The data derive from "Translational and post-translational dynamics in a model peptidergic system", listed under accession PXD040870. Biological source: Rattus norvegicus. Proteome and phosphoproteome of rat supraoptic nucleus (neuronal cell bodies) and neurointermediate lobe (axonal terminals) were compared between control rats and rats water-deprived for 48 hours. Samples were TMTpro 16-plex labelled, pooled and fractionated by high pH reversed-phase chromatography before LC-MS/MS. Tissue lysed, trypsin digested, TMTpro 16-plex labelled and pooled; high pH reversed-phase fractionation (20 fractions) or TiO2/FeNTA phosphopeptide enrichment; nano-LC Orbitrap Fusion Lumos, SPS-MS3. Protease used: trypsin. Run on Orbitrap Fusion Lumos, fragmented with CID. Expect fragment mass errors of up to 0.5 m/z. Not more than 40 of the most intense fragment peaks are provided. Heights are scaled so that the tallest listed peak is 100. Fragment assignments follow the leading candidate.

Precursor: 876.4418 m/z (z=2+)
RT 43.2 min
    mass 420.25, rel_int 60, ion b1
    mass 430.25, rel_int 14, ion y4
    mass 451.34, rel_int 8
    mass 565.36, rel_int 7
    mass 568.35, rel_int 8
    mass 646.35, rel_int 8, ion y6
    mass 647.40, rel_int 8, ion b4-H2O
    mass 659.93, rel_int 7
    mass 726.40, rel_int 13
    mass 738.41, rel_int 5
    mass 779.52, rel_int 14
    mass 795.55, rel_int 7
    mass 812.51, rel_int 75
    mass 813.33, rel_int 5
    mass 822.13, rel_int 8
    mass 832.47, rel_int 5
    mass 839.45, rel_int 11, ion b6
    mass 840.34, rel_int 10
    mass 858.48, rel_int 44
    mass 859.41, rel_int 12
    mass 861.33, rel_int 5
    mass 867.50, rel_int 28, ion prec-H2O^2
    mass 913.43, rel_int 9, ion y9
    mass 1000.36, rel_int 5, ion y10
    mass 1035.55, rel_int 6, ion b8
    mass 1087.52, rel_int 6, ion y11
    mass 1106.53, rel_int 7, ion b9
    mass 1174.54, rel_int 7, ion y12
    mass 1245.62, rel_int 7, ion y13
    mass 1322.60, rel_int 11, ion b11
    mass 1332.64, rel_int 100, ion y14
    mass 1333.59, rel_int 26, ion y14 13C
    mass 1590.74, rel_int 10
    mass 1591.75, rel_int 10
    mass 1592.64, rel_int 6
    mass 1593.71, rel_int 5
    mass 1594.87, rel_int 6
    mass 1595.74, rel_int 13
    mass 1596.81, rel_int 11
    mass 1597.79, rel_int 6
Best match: [TMTpro]-N[Deamidated]SASSSPVASEAPSR
Confidence: 0.98
Next best: none found
PTMs: a TMTpro tag on the N-terminus and deamidation on N1; Monoisotopic mass: 1750.8658 Da; Error: +1.8 ppm; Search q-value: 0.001